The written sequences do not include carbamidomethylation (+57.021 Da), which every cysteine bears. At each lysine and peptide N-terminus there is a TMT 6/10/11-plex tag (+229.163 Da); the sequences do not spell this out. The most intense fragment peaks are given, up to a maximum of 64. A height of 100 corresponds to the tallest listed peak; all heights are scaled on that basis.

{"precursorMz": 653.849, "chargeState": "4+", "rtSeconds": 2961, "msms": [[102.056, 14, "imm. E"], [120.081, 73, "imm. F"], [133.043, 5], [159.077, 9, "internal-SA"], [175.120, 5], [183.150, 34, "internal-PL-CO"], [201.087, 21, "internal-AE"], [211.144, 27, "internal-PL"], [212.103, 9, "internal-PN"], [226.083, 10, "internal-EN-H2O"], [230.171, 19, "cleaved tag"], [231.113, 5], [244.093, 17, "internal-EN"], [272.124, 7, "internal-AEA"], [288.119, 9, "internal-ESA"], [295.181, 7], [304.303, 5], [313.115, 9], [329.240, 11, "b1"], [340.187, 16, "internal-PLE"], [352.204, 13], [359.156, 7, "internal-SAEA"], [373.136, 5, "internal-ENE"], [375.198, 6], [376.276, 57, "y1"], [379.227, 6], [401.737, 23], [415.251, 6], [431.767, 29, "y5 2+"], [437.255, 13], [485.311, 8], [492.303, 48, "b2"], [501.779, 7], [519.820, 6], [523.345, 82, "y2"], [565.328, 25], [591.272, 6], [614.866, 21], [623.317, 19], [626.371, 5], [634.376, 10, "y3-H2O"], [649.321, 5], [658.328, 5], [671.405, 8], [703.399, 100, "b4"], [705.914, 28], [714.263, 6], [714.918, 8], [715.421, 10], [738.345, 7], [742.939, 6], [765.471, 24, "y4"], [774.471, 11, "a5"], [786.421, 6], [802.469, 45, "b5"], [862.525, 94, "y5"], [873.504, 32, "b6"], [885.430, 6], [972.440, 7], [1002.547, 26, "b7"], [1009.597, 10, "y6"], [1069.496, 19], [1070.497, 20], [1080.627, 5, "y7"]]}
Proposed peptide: VYPNVAENESAEAFPLEFK
How sure: almost certain
Mods: only the fixed ones; Elemental formula: C115[13C]8H184N24[15N]2O36; Calculated mass: 2611.3576 Da; Intensity explained: 72%

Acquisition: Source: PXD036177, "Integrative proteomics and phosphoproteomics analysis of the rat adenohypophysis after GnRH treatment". Organism(s): Rattus norvegicus. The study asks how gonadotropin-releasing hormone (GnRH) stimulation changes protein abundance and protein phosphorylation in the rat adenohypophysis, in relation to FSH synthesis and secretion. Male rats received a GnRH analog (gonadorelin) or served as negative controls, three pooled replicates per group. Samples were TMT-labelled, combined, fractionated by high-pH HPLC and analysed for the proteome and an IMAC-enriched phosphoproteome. Sample conditions: material: adenohypophysis; multiplexed conditions: negative control and GnRH (gonadorelin) treated. Protein digestion was performed with trypsin. Fragmentation: HCD; instrument: Q Exactive HF.